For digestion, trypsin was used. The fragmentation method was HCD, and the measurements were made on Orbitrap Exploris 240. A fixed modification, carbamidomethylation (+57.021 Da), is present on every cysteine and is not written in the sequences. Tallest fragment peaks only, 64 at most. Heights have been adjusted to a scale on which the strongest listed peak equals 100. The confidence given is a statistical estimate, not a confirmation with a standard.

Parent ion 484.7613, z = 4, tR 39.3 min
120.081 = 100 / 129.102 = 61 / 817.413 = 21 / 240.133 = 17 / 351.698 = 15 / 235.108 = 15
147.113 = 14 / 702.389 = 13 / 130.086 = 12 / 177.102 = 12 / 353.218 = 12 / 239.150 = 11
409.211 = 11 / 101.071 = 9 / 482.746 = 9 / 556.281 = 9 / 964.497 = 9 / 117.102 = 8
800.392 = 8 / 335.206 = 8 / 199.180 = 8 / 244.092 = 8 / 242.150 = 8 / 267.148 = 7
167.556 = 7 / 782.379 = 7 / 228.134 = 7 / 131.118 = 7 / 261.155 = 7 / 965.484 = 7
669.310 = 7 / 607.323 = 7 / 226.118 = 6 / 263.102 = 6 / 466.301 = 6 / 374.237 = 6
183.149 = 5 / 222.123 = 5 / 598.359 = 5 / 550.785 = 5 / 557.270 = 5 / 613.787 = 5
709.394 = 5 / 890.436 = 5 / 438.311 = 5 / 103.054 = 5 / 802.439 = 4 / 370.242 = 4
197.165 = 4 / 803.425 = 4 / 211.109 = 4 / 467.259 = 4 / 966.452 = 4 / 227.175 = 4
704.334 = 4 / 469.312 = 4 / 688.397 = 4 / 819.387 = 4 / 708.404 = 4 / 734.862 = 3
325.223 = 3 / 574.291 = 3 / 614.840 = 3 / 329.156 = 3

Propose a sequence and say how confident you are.
VQKLLQDFFN(deam)GRDLNK [confident]

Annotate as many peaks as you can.
* 120.081 = imm(F)
* 129.102 = y1-H2O
* 817.413 = y7
* 351.698 = y6 2+
* 235.108 = internal DF-CO
* 147.113 = y1
* 702.389 = y6
* 130.086 = y1-NH3
* 409.211 = y7 2+
* 101.071 = imm(Q)
* 482.746 = y8 2+
* 556.281 = y9 2+
* 800.392 = y7-NH3
* 199.180 = internal LL-CO
* 244.092 = internal QD
* 242.150 = internal LQ
* 228.134 = b2
* 261.155 = y2
* 669.310 = y11-NH3 2+
* 263.102 = internal DF
* 374.237 = y3
* 613.787 = y10 2+
* 370.242 = internal QKL
* 211.109 = b2-NH3
* 227.175 = internal LL
* 469.312 = b4
* 329.156 = internal N(deam)GR

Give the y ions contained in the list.
y1, y2, y3, y6, y7, y8, y9 and y10.

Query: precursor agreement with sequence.
The m/z should be 484.7626 in theory, so the error is -2.7 ppm.

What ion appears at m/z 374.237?
For m/z 374.237, the assignment is y3: the last 3 residues (LNK), charge 1+.